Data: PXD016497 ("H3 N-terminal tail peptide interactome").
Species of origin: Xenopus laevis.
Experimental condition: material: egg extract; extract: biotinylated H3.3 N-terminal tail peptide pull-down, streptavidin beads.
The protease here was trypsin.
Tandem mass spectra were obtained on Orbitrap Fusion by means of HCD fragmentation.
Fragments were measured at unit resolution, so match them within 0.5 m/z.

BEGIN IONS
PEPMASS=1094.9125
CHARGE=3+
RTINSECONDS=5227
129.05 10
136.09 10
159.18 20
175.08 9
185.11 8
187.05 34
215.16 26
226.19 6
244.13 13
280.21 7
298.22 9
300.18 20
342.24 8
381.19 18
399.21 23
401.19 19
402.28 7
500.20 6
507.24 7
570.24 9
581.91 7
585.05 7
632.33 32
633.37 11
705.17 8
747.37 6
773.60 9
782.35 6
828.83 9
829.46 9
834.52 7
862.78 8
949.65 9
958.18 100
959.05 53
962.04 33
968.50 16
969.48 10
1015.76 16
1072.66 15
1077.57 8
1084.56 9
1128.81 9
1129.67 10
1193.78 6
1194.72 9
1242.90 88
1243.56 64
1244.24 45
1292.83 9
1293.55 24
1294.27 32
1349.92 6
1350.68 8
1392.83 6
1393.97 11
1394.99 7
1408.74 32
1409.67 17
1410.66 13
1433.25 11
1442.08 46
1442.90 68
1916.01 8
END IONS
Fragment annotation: 175.08 y1; 632.33 y6; 747.37 y7; 834.52 y8; 1084.56 y10; 1408.74 y13; 705.17 y13++; 958.18 y18++; 1015.76 y19++; 1128.81 y21++; 1242.90 y23++; 828.83 y23+++; 862.78 y24+++; 1349.92 y25++; 1442.08 y27++; 187.05 b2; 300.18 b3; 401.19 b4; 1350.68 b13-H2O; 159.18 a2; 773.60 y14++ or b22-H2O+++; 1293.55 y24++ or y12-H2O; 402.28 b4 isotope; 633.37 y6 isotope; 1409.67 y13 isotope
Likeliest peptide: SVITPSLTPMLLDPNSAHPNLHLSDGLTSVR (99%)
PTMs: none | Cleavages seen: 15 of 30 | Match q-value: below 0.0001 | Residues whose order the peaks leave open: S1-V2, P5-S6, P9-M10, P14-H18, P19-L21, H22-L23, G26-V30